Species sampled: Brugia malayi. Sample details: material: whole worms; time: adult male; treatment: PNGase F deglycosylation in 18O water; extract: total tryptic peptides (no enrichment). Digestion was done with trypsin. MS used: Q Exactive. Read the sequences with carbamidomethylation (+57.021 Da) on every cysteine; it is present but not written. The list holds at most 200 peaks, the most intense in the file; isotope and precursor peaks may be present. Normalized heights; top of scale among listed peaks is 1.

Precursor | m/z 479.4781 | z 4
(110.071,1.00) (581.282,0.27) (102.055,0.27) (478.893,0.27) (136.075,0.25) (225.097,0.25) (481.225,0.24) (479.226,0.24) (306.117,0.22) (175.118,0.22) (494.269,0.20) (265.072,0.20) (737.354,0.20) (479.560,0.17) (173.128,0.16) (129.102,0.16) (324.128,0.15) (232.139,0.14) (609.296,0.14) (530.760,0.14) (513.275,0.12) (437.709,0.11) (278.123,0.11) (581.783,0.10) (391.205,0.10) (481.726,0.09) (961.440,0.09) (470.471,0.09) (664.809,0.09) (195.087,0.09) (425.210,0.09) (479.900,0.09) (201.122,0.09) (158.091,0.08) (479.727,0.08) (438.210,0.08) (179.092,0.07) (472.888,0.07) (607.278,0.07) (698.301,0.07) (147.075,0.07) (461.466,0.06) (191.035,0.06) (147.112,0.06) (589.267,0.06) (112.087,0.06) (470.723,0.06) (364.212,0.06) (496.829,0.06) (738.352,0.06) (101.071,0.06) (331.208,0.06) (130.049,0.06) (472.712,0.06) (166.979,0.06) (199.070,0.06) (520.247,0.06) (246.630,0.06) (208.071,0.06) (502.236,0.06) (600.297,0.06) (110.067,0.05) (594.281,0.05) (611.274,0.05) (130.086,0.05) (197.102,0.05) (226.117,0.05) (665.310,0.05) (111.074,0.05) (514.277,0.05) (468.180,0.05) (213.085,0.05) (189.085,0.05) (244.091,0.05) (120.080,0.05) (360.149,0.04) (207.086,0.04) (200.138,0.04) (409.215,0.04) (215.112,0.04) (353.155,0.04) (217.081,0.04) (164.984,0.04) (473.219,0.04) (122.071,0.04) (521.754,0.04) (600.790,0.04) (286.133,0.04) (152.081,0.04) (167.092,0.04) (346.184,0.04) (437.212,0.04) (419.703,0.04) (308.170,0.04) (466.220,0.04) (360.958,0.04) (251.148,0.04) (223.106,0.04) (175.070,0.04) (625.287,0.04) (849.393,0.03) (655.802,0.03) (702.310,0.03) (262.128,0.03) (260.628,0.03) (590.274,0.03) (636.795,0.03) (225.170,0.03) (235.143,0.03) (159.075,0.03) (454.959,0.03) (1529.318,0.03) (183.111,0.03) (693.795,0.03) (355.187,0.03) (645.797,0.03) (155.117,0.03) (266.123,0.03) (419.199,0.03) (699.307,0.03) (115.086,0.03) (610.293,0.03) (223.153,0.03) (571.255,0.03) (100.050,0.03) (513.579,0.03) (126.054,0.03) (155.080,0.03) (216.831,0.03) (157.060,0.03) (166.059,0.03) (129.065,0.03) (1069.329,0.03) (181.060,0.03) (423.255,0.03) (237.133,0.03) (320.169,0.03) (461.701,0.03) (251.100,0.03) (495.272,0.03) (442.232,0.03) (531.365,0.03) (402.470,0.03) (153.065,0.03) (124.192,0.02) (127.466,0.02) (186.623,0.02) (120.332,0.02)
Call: EGHITSETVSHQDYVGR (almost certain)
Molecular formula: C80H123N25O30
Theoretical neutral mass: 1913.8868 Da
Precursor mass error: -1.8 ppm
Matched intensity: 56%
Backbone bonds with an ion: 13 of 16
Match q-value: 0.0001
Neutral mass: 1913.883 Da
Assignments:
imm. Q: 101.071
a1: 102.055
imm. H: 110.071
imm. H M+1: 111.074
imm. R-NH3: 112.087
imm. Y: 136.075
y1-NH3: 158.091
a2: 159.075
internal GH-CO: 167.092
internal TV-CO: 173.128
y1: 175.118
internal TV-H2O: 183.111
internal TS: 189.085
internal GH: 195.087
internal SH-CO: 197.102
internal SE-H2O: 199.070
internal TV: 201.122
internal SH-H2O: 207.086
y2-NH3: 215.112
internal SE: 217.081
internal HI-CO: 223.153
internal SH: 225.097
y2: 232.139
internal QD: 244.091
internal HI: 251.148
b5-H2O(2+): 260.628
internal HQ: 266.123
b3-H2O: 306.117
internal GHI: 308.170
b3: 324.128
y3: 331.208
internal SHQ: 353.155
a4: 409.215
b4-H2O: 419.199
internal TVSH: 425.210
b4: 437.212
y7(2+): 437.709
y7(2+) M+1: 438.210
internal SHQD: 468.180
y8-NH3(2+): 472.712
y8(2+): 481.225
y8(2+) M+1: 481.726
y4: 494.269
y4 M+1: 495.272
b5-H2O: 520.247
y9-H2O(2+): 521.754
y9(2+): 530.760
y10(2+): 581.282
y10(2+) M+1: 581.783
b6-H2O: 607.278
y5: 609.296
b6: 625.287
y11-H2O(2+): 636.795
y11(2+): 645.797
b13-H2O(2+): 702.310
y6: 737.354
y6 M+1: 738.352
y8: 961.440